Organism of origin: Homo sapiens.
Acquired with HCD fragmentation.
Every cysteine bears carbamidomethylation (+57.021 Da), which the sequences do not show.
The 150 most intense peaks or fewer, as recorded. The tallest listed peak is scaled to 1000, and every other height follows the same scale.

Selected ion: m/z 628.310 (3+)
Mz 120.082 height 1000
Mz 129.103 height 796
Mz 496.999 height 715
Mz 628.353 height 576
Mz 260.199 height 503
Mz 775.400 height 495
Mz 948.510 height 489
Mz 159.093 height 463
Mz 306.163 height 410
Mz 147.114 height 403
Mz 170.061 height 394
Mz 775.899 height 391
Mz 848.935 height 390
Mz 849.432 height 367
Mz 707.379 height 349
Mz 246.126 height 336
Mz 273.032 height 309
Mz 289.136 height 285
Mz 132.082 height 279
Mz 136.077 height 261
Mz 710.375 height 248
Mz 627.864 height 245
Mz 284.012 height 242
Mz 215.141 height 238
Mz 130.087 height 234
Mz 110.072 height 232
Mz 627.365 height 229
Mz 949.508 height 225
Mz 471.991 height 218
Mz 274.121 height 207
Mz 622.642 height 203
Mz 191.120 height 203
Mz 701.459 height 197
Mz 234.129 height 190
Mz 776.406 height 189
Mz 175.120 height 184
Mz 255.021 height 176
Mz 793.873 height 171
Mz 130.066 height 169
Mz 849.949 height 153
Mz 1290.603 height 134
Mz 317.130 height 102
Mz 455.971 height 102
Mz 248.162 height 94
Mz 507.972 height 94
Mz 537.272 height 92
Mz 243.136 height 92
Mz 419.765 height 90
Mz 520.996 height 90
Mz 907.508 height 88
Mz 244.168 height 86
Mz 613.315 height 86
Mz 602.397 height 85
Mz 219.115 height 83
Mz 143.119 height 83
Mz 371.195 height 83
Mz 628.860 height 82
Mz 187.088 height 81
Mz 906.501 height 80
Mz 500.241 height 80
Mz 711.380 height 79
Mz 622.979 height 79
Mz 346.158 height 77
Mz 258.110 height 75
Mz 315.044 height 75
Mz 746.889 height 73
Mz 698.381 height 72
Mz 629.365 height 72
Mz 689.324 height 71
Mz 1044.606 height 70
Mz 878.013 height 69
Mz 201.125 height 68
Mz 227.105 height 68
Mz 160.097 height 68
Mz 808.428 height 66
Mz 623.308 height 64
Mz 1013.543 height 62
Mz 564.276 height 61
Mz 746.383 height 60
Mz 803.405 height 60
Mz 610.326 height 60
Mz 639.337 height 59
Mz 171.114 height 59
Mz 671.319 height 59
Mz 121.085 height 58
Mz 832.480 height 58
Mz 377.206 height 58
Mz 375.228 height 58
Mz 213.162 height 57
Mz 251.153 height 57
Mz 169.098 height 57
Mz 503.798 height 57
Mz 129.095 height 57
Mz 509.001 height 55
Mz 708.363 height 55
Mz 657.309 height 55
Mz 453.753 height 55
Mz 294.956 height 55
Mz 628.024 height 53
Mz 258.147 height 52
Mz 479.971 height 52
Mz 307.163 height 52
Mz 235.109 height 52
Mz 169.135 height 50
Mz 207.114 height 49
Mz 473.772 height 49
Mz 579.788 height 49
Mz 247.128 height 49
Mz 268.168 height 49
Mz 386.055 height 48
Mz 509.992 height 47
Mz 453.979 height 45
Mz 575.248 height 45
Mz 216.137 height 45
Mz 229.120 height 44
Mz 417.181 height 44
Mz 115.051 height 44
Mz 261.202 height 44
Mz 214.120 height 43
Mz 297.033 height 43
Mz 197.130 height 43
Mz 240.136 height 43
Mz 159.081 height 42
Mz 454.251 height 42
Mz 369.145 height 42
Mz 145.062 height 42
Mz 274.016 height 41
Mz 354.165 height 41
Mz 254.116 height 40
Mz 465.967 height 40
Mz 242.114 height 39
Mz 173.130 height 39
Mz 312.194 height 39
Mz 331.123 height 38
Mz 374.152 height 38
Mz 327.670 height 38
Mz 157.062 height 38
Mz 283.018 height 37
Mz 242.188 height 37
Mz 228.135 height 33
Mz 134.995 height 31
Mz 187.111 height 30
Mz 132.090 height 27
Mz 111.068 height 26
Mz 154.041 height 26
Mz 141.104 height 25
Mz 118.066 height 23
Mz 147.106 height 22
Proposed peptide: WFGSNQSKPEFTVDLK
Probability: 90%
Next best: none
PTMs: none
Chemical formula: C87H127N21O26
Calculated mass: 1881.9261 Da
Matched intensity: 37%
Taxon: Homo sapiens
Observed mass: 1881.908 Da
Residues the ladder does not order: S4-K8, P9-V13
Fragment annotation: 120.082 imm(F), 121.085 imm(F) isotope, 129.103 y(1)-H2O, 130.087 y(1)-NH3, 147.114 y(1), 159.093 imm(W), 160.097 imm(W) isotope, 242.188 y(2)-H2O, 260.199 y(2), 261.202 y(2) isotope, 306.163 a(2), 307.163 a(2) isotope, 375.228 y(3), 622.642 prec-NH3^3, 622.979 prec-NH3^3 isotope, 689.324 internal PEFTVD, 746.889 y(13)^2, 775.400 y(14)^2, 775.899 y(14)^2 isotope, 776.406 y(14)^2 2nd isotope, 848.935 y(15)^2, 849.432 y(15)^2 isotope, 948.510 y(8), 949.508 y(8) isotope, 1290.603 b(11)-H2O